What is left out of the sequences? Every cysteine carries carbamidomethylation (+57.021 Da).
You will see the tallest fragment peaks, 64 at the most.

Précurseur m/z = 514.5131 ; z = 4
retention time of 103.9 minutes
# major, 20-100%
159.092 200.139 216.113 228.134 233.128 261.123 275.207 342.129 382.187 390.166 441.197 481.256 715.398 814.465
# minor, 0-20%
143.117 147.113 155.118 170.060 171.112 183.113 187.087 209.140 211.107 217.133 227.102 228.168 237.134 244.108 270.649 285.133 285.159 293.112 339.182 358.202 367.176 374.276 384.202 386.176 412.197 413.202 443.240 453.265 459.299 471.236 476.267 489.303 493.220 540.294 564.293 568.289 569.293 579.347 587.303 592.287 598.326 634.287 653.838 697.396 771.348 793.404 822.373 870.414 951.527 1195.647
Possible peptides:
1. NLGWPYEPFHVPEDVKK, firm, 99%
Elemental formula: C98H139N23O26; Mass error: -1.4 ppm; Share of listed intensity explained: 78%; Neutral mass: 2054.023 Da
Annotated peaks: int LG-CO = 143.117 | y1 = 147.113 | imm W = 159.092 | int LG = 171.112 | a2 = 200.139 | int HV-CO = 209.140 | b2-NH3 = 211.107 | int GW-CO = 216.113 | int EP = 227.102 | b2 = 228.134 | int PY-CO = 233.128 | int HV = 237.134 | int GW = 244.108 | int PY = 261.123 | y2 = 275.207 | int FH = 285.133 | b3 = 285.159 | int YE = 293.112 | int PED = 342.129 | y6 2+ = 358.202 | y3 = 374.276 | int PFH = 382.187 | int FHV = 384.202 | int PYE = 390.166 | int VPED = 441.197 | a4 = 443.240 | b4 = 471.236 | y8 2+ = 476.267 | int PFHV = 481.256 | y4 = 489.303 | a5 = 540.294 | b5 = 568.289 | int PEDVK = 569.293 | y10 2+ = 598.326 | int PYEPF = 634.287 | y11-H2O 2+ = 653.838 | y6 = 715.398 | int PYEPFH = 771.348 | y7 = 814.465 | y8 = 951.527 | y10 = 1195.647

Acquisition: The sample under study is from Glycine max. Sample details: material: leaf; setting: growth chamber, vermiculite; time: 28 days after planting. Protein cleavage by trypsin. Acquisition instrument: Q Exactive HF.